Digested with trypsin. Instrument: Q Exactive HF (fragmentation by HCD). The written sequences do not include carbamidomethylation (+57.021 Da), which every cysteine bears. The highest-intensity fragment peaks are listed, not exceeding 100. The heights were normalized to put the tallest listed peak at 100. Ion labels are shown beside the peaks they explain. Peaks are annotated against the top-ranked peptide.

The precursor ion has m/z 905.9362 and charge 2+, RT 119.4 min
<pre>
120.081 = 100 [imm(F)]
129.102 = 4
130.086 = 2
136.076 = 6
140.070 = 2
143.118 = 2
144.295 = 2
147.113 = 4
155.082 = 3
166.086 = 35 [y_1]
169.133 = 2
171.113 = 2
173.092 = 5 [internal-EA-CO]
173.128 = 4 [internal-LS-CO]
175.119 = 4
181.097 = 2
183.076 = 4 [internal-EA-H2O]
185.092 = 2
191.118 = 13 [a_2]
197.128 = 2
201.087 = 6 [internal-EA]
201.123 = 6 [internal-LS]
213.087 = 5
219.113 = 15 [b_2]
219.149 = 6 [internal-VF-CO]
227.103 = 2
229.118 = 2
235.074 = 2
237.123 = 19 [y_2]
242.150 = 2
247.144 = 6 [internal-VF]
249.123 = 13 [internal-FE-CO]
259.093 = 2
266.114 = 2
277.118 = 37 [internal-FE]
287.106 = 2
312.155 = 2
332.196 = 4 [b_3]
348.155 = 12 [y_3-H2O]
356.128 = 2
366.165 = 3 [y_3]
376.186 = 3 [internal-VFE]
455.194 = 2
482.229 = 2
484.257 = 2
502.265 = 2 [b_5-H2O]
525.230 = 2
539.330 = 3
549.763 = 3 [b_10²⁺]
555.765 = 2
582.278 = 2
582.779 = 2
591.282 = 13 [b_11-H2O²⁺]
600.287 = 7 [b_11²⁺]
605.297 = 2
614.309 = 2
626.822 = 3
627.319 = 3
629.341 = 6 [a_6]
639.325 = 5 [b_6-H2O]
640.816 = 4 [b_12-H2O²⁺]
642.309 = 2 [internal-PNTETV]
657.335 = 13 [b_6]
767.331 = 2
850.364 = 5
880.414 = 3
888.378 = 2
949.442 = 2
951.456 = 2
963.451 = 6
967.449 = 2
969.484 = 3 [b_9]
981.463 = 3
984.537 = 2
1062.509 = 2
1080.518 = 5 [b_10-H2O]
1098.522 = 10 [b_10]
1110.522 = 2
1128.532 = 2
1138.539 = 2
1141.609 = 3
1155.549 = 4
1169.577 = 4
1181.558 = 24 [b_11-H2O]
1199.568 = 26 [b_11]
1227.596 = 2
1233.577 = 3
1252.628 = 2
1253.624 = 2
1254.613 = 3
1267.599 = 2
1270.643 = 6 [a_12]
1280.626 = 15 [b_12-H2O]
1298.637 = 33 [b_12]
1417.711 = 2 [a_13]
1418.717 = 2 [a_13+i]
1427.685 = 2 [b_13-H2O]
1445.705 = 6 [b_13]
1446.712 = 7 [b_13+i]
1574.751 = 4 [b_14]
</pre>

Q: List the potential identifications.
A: AFLSTHPNTETVFEAF (99%)